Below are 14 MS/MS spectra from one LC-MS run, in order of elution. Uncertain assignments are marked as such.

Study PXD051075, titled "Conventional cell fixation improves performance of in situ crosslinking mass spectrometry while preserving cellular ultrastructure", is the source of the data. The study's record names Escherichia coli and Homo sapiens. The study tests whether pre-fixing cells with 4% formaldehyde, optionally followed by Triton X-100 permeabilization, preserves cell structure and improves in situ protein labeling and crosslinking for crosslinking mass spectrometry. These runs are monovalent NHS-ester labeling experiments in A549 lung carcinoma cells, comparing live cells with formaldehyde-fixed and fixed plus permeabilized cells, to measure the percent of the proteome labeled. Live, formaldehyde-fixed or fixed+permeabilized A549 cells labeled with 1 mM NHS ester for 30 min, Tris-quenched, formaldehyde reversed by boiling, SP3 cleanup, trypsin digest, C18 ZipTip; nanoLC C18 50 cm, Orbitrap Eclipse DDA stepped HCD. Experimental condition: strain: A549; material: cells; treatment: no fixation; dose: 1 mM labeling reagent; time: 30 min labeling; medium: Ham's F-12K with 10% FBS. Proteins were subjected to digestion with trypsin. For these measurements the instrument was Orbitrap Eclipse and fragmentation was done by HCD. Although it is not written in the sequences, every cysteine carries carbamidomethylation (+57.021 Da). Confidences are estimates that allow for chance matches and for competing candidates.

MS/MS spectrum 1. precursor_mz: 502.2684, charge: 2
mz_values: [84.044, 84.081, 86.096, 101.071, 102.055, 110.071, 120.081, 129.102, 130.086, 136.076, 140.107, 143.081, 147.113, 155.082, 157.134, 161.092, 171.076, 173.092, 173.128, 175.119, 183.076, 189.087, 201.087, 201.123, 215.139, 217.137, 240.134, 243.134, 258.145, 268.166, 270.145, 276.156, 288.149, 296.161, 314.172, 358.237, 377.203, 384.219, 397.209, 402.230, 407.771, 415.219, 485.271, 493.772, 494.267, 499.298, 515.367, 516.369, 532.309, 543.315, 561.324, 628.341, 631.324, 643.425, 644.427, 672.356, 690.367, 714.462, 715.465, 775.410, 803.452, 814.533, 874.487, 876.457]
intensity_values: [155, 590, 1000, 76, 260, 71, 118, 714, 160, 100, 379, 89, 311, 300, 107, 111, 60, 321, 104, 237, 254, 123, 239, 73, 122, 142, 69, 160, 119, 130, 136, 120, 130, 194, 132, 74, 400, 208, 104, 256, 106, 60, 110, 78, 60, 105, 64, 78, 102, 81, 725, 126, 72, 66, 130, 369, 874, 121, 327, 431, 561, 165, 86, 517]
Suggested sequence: EALEK(prop)TEK
Confidence: 90%
Cleavages seen: 7 of 7 | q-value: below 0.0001 | Protein match: Alpha-actinin-4 (ACTN4, O43707)
Labelled peaks:
m/z 84.044: imm E-18
m/z 84.081: imm K-17
m/z 86.096: imm L/I
m/z 102.055: a(1)
m/z 129.102: y(1)-18
m/z 130.086: y(1)-17
m/z 147.113: y(1)
m/z 173.092: a(2)
m/z 183.076: b(2)-18
m/z 201.087: b(2)
m/z 215.139: internal LE-28
m/z 243.134: internal LE
m/z 258.145: y(2)-18
m/z 276.156: y(2)
m/z 296.161: b(3)-18
m/z 314.172: b(3)
m/z 377.203: y(3)
m/z 397.209: internal EK(prop)T-18
m/z 402.230: y(6)^2
m/z 415.219: internal EK(prop)T
m/z 543.315: y(4)-18
m/z 561.324: y(4)
m/z 672.356: y(5)-18
m/z 690.367: y(5)
m/z 803.452: y(6)
m/z 874.487: y(7)

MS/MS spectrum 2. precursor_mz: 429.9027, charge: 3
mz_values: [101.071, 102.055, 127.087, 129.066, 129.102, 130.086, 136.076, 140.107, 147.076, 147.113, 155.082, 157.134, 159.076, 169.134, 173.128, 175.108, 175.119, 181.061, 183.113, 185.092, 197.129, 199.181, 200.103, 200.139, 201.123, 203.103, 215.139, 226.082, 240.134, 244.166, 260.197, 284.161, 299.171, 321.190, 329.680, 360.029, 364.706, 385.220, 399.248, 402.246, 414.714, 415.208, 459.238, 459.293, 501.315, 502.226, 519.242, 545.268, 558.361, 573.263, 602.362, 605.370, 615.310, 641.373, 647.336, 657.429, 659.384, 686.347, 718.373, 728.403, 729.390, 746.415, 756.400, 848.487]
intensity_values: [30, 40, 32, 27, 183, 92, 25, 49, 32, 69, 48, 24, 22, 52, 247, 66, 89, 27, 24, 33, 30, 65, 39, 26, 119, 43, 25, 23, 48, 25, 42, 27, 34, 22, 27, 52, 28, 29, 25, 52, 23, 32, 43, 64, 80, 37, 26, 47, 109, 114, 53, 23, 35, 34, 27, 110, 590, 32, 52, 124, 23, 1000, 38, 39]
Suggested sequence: ENPVYEKK(prop)PK
Confidence: 20%
Could also be: ENPVYEK(prop)KPK (15%); none of these (65%)
The site of the modification is ambiguous.
Labelled peaks, taking the likeliest candidate:
m/z 102.055: a(1)
m/z 129.102: y(1)-18
m/z 130.086: y(1)-17
m/z 136.076: imm Y
m/z 147.113: y(1)
m/z 226.082: b(2)-18
m/z 244.166: y(2)
m/z 848.487: y(6)

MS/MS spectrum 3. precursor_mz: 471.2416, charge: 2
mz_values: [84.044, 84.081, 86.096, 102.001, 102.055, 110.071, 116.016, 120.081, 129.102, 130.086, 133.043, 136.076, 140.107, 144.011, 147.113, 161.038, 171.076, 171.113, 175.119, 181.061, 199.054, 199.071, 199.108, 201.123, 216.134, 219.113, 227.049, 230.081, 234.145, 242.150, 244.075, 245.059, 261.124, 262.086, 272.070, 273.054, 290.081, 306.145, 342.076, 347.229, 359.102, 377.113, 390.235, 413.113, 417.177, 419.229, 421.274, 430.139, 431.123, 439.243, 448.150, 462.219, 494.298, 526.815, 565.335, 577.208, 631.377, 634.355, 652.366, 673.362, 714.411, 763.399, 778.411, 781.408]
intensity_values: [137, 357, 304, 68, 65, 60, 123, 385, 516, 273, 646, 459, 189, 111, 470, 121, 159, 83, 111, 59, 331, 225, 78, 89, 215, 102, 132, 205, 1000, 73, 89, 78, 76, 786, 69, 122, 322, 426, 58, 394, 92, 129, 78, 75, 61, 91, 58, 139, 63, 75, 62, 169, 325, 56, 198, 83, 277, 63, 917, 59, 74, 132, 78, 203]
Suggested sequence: YM(ox)GK(prop)GVSK
Confidence: 90%
Cleavages seen: 5 of 7 | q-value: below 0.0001 | Protein match: Alpha-enolase (ENO1, P06733)
Labelled peaks:
m/z 84.081: imm K-17
m/z 129.102: y(1)-18
m/z 130.086: y(1)-17
m/z 136.076: imm Y
m/z 147.113: y(1)
m/z 216.134: y(2)-18
m/z 234.145: y(2)
m/z 390.235: y(4)
m/z 439.243: precursor-64^2
m/z 631.377: y(6)
m/z 714.411: y(7)-64
m/z 778.411: y(7)

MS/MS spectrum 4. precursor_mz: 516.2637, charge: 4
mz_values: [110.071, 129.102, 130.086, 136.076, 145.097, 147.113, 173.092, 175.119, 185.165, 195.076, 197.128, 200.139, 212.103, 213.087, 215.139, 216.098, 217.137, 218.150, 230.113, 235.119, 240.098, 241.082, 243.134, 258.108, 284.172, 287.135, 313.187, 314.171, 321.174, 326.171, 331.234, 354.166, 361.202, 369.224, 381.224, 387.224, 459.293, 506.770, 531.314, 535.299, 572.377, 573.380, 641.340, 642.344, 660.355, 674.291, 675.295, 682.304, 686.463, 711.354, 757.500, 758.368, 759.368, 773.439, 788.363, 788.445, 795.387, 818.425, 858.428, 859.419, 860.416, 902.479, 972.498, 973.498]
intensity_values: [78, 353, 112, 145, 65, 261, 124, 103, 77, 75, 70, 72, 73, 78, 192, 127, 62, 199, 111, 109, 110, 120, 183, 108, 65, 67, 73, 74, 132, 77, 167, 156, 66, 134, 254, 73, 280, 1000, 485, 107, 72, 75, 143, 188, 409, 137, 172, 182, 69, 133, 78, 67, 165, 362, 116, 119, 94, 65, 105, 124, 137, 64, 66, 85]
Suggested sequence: SQAIHQLKVN(deam)GEDPYPHK
Confidence: 70%
Could also be: none of these (30%)
Labelled peaks:
m/z 110.071: imm H
m/z 129.102: y(1)-18
m/z 130.086: y(1)-17
m/z 136.076: imm Y
m/z 147.113: y(1)
m/z 216.098: b(2)
m/z 284.172: y(2)
m/z 287.135: b(3)
m/z 321.174: y(5)^2
m/z 381.224: y(3)
m/z 641.340: y(5)
m/z 711.354: b(13)^2

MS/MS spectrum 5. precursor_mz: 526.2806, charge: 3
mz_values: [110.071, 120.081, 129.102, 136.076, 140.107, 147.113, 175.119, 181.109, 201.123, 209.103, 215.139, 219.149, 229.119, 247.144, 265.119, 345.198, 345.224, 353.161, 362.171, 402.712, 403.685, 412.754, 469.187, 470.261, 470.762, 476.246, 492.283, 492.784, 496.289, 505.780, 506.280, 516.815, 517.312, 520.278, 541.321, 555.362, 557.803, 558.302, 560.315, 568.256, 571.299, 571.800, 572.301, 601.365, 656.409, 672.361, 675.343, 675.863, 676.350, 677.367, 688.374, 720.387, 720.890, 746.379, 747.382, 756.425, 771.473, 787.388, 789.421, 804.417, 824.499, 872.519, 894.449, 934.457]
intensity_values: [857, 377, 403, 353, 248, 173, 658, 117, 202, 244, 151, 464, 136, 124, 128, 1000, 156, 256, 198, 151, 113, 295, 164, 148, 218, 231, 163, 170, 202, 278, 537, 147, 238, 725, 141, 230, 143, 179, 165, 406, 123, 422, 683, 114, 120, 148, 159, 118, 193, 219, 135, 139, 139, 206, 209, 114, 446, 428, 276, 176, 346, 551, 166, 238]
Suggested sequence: HAEMVHTGLK(prop)LER
Confidence: 90%
Cleavages seen: 8 of 12 | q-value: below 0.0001 | Protein match: Adenylyl cyclase-associated protein 1 (CAP1, Q01518)
Labelled peaks:
m/z 110.071: imm H
m/z 175.119: y(1)
m/z 181.109: a(2)
m/z 209.103: b(2)
m/z 353.161: b(6)^2
m/z 403.685: b(7)^2
m/z 469.187: b(4)
m/z 496.289: y(8)-18^2
m/z 520.278: precursor-18^3
m/z 568.256: b(5)
m/z 601.365: y(4)
m/z 675.863: y(11)-18^2
m/z 676.350: y(11)-17^2
m/z 720.387: y(12)^2
m/z 720.890: y(12)^2 M+1
m/z 771.473: y(6)
m/z 872.519: y(7)

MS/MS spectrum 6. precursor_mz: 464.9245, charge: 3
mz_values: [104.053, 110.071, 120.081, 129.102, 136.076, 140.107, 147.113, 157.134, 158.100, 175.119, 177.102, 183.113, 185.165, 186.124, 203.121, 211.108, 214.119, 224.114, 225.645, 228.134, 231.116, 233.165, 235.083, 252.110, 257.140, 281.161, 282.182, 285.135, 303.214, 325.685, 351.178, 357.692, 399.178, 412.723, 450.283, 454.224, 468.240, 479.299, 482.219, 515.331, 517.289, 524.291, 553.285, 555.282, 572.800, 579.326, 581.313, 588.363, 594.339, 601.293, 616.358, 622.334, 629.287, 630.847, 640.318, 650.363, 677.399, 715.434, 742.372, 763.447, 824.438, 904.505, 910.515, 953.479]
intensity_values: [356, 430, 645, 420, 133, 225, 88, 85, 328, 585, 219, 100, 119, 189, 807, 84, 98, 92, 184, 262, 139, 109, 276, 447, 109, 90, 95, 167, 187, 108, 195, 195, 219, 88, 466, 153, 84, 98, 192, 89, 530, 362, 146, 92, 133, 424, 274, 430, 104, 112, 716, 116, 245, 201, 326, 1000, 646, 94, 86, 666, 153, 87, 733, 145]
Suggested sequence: LNVLEK(prop)SSPGHR
Confidence: 40%
Could also be: none of these (60%)
Labelled peaks:
m/z 110.071: imm H
m/z 175.119: y(1)
m/z 211.108: b(2)-17
m/z 228.134: b(2)
m/z 412.723: y(7)^2
m/z 468.240: y(8)-18^2
m/z 553.285: y(5)
m/z 640.318: y(6)
m/z 824.438: y(7)
m/z 953.479: y(8)

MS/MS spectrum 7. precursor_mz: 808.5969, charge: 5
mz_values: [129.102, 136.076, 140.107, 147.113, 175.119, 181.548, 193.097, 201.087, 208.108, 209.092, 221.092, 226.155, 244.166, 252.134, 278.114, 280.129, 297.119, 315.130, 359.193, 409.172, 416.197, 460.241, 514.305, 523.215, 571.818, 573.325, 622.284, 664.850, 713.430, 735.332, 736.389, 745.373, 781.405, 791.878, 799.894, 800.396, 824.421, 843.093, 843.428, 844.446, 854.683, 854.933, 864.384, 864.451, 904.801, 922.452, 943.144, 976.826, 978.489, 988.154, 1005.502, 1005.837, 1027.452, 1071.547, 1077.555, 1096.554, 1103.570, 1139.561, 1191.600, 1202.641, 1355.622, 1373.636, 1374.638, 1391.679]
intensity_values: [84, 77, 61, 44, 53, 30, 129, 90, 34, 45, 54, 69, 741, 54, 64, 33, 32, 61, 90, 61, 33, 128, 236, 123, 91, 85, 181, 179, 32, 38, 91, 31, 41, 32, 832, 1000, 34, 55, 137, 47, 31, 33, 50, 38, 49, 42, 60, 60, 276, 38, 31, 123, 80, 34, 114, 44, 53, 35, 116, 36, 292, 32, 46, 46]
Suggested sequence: GYGYGQGAGTLSTDKGESLGIK(prop)HEEAPGHRPTTNPNASK
Confidence: 15%
Could also be: GYGYGQGAGTLSTDK(prop)GESLGIKHEEAPGHRPTTNPNASK (10%); none of these (75%)
The site of the modification is ambiguous.
Labelled peaks, taking the likeliest candidate:
m/z 129.102: y(1)-18
m/z 136.076: imm Y
m/z 147.113: y(1)
m/z 193.097: a(2)
m/z 221.092: b(2)
m/z 278.114: b(3)
m/z 1005.502: y(28)^3

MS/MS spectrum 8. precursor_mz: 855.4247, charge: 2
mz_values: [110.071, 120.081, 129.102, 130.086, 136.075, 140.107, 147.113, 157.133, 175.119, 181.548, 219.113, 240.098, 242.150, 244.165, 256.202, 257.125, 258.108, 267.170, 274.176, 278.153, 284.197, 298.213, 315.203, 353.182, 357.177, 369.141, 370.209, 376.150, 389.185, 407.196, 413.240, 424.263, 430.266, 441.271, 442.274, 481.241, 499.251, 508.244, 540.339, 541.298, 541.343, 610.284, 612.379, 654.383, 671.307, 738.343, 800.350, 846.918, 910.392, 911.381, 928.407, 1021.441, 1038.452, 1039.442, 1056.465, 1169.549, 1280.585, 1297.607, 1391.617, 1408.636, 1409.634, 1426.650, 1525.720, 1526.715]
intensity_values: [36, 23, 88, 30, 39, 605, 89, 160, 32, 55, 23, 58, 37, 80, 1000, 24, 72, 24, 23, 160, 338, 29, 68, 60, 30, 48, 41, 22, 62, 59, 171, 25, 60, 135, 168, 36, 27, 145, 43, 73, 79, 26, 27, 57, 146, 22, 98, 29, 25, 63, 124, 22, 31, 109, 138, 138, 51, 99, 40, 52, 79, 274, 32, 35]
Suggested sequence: K(prop)VEQLQQEYTEMK
Confidence: 90%
Cleavages seen: 12 of 12 | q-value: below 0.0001 | Protein match: E3 ubiquitin/ISG15 ligase TRIM25 (TRIM25, Q14258)
Labelled peaks:
m/z 129.102: y(1)-18
m/z 130.086: y(1)-17
m/z 136.075: imm Y
m/z 147.113: y(1)
m/z 157.133: a(1)
m/z 240.098: internal EQ-18
m/z 242.150: internal QL
m/z 256.202: a(2)
m/z 257.125: internal QQ
m/z 258.108: internal EQ
m/z 267.170: b(2)-17
m/z 278.153: y(2)
m/z 284.197: b(2)
m/z 357.177: internal VEQ
m/z 370.209: internal QLQ
m/z 389.185: y(3)-18
m/z 407.196: y(3)
m/z 413.240: b(3)
m/z 499.251: internal EQLQ
m/z 508.244: y(4)
m/z 541.298: b(4)
m/z 654.383: b(5)
m/z 671.307: y(5)
m/z 800.350: y(6)
m/z 846.918: precursor-17^2
m/z 910.392: y(7)-18
m/z 911.381: y(7)-17
m/z 928.407: y(7)
m/z 1038.452: y(8)-18
m/z 1039.442: y(8)-17
m/z 1056.465: y(8)
m/z 1169.549: y(9)
m/z 1280.585: y(10)-17
m/z 1297.607: y(10)
m/z 1408.636: y(11)-18
m/z 1409.634: y(11)-17
m/z 1426.650: y(11)
m/z 1525.720: y(12)
m/z 1526.715: y(12) M+1

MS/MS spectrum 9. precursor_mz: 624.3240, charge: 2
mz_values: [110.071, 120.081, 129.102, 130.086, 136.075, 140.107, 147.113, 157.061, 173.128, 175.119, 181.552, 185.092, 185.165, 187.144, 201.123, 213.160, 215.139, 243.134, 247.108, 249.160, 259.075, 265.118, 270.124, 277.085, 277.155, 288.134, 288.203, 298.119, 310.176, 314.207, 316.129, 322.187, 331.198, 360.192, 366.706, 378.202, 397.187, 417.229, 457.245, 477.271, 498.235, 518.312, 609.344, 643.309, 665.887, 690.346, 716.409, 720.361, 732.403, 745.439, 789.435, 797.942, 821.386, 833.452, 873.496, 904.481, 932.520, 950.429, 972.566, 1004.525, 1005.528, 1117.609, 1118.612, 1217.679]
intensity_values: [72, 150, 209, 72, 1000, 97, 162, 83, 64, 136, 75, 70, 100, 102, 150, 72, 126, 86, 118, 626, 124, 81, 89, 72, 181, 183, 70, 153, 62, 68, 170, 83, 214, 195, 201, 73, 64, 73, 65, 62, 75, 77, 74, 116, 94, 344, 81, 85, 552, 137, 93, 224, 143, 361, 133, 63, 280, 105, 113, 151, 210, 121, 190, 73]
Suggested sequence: EWVTPK(prop)EFR
Confidence: 90%
Cleavages seen: 5 of 8 | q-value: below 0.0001 | Protein match: Poly [ADP-ribose] polymerase 1 (PARP1, P09874)
Labelled peaks:
m/z 120.081: imm F
m/z 175.119: y(1)
m/z 288.134: a(2)
m/z 298.119: b(2)-18
m/z 316.129: b(2)
m/z 322.187: y(2)
m/z 366.706: y(5)^2
m/z 397.187: b(3)-18
m/z 417.229: y(6)^2
m/z 498.235: b(4)-18
m/z 732.403: y(5)
m/z 833.452: y(6)
m/z 932.520: y(7)

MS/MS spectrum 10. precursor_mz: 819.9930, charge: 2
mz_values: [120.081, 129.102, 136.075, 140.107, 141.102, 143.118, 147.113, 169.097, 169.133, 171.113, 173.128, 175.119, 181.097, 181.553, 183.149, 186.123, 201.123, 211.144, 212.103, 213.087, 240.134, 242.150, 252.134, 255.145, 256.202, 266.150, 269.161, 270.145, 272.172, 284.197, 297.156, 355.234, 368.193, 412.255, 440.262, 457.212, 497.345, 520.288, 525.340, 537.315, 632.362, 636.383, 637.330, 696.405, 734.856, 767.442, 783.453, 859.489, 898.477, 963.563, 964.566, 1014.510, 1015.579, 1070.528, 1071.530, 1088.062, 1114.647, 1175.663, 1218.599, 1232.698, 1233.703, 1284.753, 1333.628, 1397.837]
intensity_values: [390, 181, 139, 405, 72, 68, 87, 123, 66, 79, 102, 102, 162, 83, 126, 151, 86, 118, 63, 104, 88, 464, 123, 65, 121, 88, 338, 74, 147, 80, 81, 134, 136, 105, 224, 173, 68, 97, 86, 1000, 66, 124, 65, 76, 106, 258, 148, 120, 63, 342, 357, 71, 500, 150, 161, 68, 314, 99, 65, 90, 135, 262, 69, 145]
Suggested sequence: GK(prop)LGLVGVNLTLDGVK
Confidence: 90%
Cleavages seen: 8 of 15 | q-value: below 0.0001 | Protein match: ATP-citrate synthase (ACLY, P53396)
Labelled peaks:
m/z 129.102: y(1)-18
m/z 147.113: y(1)
m/z 242.150: b(2)
m/z 284.197: internal LGL
m/z 355.234: b(3)
m/z 412.255: b(4)
m/z 497.345: a(5)
m/z 525.340: b(5)
m/z 632.362: y(6)
m/z 859.489: y(8)
m/z 1015.579: y(10)
m/z 1114.647: y(11)
m/z 1284.753: y(13)
m/z 1397.837: y(14)

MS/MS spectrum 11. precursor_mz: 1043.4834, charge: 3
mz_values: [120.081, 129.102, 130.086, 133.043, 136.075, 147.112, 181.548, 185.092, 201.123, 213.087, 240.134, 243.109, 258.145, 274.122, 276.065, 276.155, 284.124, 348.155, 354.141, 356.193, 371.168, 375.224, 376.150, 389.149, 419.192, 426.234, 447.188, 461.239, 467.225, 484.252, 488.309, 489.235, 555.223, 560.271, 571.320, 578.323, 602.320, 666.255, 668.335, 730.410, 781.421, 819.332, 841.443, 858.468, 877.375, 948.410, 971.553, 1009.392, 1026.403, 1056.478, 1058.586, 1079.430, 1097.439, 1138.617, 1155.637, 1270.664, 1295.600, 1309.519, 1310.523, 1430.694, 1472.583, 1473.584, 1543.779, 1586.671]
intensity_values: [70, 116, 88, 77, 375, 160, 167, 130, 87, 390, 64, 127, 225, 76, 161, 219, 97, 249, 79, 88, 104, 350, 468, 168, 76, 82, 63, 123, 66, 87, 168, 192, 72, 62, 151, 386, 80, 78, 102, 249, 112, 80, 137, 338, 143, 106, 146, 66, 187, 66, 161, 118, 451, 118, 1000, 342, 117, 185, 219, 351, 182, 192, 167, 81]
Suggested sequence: FMN(deam)SGQTCVAPDYILCDPSIQNQIVEK
Confidence: 80%
Could also be: FMNSGQ(deam)TCVAPDYILCDPSIQNQIVEK (10%)
The site of the modification is ambiguous.
Protein match: Aldehyde dehydrogenase, dimeric NADP-preferring (ALDH3A1, P30838)
Labelled peaks, taking the likeliest candidate:
m/z 120.081: imm F
m/z 129.102: y(1)-18
m/z 130.086: y(1)-17
m/z 133.043: imm C(cam)
m/z 136.075: imm Y
m/z 147.112: y(1)
m/z 185.092: internal PS
m/z 201.123: internal SI
m/z 213.087: internal PD
m/z 243.109: internal QN
m/z 258.145: y(2)-18
m/z 274.122: internal LC
m/z 276.065: internal CD
m/z 276.155: y(2)
m/z 284.124: internal APD
m/z 356.193: internal IQN
m/z 371.168: internal QNQ
m/z 375.224: y(3)
m/z 376.150: internal PDY
m/z 389.149: internal LCD
m/z 426.234: internal PSIQ
m/z 447.188: internal APDY
m/z 484.252: internal IQNQ
m/z 488.309: y(4)
m/z 489.235: internal PDYI
m/z 578.323: y(10)^2
m/z 602.320: internal PDYIL
m/z 666.255: b(6)
m/z 668.335: internal PSIQNQ
m/z 730.410: y(6)
m/z 841.443: y(7)-17
m/z 858.468: y(7)
m/z 971.553: y(8)
m/z 1026.403: b(9)
m/z 1058.586: y(9)
m/z 1079.430: b(10)-18
m/z 1097.439: b(10)
m/z 1138.617: y(10)-17
m/z 1155.637: y(10)
m/z 1270.664: y(11)
m/z 1309.519: b(12)
m/z 1310.523: b(12) M+1
m/z 1430.694: y(12)
m/z 1472.583: b(13)
m/z 1473.584: b(13) M+1
m/z 1543.779: y(13)

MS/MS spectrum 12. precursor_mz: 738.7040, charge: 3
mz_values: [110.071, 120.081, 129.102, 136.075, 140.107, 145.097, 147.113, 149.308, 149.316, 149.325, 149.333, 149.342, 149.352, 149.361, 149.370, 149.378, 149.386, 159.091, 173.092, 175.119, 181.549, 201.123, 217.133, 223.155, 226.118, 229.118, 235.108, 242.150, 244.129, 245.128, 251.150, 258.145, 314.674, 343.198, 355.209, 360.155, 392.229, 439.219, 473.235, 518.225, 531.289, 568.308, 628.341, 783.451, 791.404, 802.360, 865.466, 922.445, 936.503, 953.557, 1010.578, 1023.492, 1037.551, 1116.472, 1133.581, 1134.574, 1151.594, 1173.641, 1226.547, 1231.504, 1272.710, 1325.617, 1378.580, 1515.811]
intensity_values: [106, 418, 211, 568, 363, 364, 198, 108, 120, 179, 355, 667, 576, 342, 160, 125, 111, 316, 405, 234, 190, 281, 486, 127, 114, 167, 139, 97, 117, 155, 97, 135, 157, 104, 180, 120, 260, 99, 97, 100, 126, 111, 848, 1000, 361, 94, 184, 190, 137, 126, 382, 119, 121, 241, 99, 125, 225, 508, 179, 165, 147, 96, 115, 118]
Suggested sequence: TASNVEEAFINTAK(prop)EIYEK with an M+1 precursor
Confidence: 90%
Cleavages seen: 9 of 18 | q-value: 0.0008 | Protein match: Ras-related protein Rab-2A (RAB2A, P61019)
Labelled peaks:
m/z 120.081: imm F
m/z 129.102: y(1)-18
m/z 136.075: imm Y
m/z 145.097: a(2)
m/z 147.113: y(1)
m/z 173.092: b(2)
m/z 258.145: y(2)-18
m/z 439.219: y(3)
m/z 473.235: b(5)
m/z 802.360: b(8)
m/z 865.466: y(6)
m/z 936.503: y(7)
m/z 1037.551: y(8)
m/z 1133.581: y(9)-18
m/z 1134.574: y(9)-17
m/z 1151.594: y(9)

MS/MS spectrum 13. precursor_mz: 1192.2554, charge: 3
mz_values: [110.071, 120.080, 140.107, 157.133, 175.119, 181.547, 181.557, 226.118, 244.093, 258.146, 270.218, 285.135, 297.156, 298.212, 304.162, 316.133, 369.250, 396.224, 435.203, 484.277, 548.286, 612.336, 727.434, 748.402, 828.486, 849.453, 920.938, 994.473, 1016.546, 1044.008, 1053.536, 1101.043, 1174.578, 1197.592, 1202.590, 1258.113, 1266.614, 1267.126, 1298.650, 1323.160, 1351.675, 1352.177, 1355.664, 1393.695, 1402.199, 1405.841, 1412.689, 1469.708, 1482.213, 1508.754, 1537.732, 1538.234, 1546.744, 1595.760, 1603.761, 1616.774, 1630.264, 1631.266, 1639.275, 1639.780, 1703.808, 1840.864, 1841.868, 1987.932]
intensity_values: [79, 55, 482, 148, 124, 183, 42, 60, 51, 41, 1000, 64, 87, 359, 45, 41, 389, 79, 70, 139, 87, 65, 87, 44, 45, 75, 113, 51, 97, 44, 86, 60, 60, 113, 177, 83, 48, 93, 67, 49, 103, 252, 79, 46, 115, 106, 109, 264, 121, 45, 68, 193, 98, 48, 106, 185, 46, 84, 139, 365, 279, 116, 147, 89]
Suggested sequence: K(prop)LADQCTGLQGFLVFHSFGGGTGSGFTSLLMER
Confidence: 90%
Cleavages seen: 26 of 32 | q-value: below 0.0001
Labelled peaks:
m/z 110.071: imm H
m/z 120.080: imm F
m/z 157.133: a(1)
m/z 175.119: y(1)
m/z 244.093: internal DQ
m/z 270.218: a(2)
m/z 285.135: internal FH
m/z 298.212: b(2)
m/z 304.162: y(2)
m/z 369.250: b(3)
m/z 435.203: y(3)
m/z 484.277: b(4)
m/z 548.286: y(4)
m/z 612.336: b(5)
m/z 748.402: y(6)
m/z 849.453: y(7)
m/z 920.938: y(18)^2
m/z 994.473: y(19)^2
m/z 1044.008: y(20)^2
m/z 1053.536: y(9)
m/z 1197.592: y(11)
m/z 1202.590: y(23)^2
m/z 1258.113: y(24)-17^2
m/z 1266.614: y(24)^2
m/z 1267.126: y(24)^2 M+1
m/z 1298.650: y(12)
m/z 1323.160: y(25)^2
m/z 1351.675: y(26)^2
m/z 1352.177: y(26)^2 M+1
m/z 1355.664: y(13)
m/z 1393.695: y(27)-17^2
m/z 1402.199: y(27)^2
m/z 1412.689: y(14)
m/z 1469.708: y(15)
m/z 1482.213: y(28)^2
m/z 1537.732: y(29)-17^2
m/z 1538.234: y(29)-17^2 M+1
m/z 1603.761: y(30)^2
m/z 1616.774: y(16)
m/z 1630.264: y(31)-18^2
m/z 1639.275: y(31)^2
m/z 1639.780: y(31)^2 M+1
m/z 1703.808: y(17)
m/z 1840.864: y(18)
m/z 1841.868: y(18) M+1
m/z 1987.932: y(19)

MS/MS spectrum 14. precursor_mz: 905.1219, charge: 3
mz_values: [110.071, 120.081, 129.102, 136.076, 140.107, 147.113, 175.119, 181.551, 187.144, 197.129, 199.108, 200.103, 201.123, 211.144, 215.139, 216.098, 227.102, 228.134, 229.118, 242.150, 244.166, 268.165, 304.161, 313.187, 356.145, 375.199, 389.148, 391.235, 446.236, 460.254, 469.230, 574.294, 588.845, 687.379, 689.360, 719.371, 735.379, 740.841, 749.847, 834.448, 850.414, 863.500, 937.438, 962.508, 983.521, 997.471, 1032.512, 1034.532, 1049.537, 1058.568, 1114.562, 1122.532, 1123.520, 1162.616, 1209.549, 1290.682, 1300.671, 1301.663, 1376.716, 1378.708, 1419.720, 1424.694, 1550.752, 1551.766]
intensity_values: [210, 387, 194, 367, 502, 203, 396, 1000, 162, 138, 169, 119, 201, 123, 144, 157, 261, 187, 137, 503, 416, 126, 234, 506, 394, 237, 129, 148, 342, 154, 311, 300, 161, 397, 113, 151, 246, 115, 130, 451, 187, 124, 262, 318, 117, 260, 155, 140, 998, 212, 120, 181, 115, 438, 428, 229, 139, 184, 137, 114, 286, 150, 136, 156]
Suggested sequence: IQASTMAFK(prop)QMEQISQFLQAAER with an M+1 precursor
Confidence: 90%
Cleavages seen: 16 of 22 | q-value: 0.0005 | Protein match: Transgelin-2 (TAGLN2, P37802)
Labelled peaks:
m/z 120.081: imm F
m/z 175.119: y(1)
m/z 200.103: internal QA
m/z 201.123: internal IS
m/z 216.098: internal SQ
m/z 242.150: b(2)
m/z 304.161: y(2)
m/z 313.187: b(3)
m/z 375.199: y(3)
m/z 389.148: internal QME
m/z 446.236: y(4)
m/z 460.254: internal FK(prop)Q
m/z 574.294: y(5)
m/z 687.379: y(6)
m/z 834.448: y(7)
m/z 850.414: b(8)
m/z 962.508: y(8)
m/z 1032.512: y(9)-17
m/z 1034.532: b(9)
m/z 1049.537: y(9)
m/z 1162.616: y(10)
m/z 1290.682: y(11)
m/z 1419.720: y(12)